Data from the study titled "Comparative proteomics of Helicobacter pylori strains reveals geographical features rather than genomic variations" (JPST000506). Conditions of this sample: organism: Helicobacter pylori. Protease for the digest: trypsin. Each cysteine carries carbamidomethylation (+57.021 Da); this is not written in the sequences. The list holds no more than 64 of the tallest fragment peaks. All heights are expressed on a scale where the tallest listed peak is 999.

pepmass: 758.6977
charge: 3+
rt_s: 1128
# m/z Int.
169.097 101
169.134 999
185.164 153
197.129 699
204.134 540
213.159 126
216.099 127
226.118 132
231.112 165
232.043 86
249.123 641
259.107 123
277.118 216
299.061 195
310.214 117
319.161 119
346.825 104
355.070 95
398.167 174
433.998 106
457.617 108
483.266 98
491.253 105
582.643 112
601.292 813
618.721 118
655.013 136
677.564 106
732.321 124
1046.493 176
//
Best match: EFAPVIFDATHSVQMPGGAN[Deamidated]GK (probable)
Monoisotopic mass: 2273.0787 Da
Error: -3.3 ppm
Share of listed intensity explained: 42%
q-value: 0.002
Protein: 2-dehydro-3-deoxyphosphooctonate aldolase (kdsA, P56060)
Location: 194-215
Protein's organism: Helicobacter pylori
Measured neutral mass: 2273.071 Da
Order not shown by the fragments: E1-F2, A3-H11, S12-M15, P16-A19, G21-K22
Marked peaks:
204.134 → y2
249.123 → a2
259.107 → b2-H2O
277.118 → b2
310.214 → int(PVI)
319.161 → y3
398.167 → int(PGGAN[Deamidated])
601.292 → y7
1046.493 → y11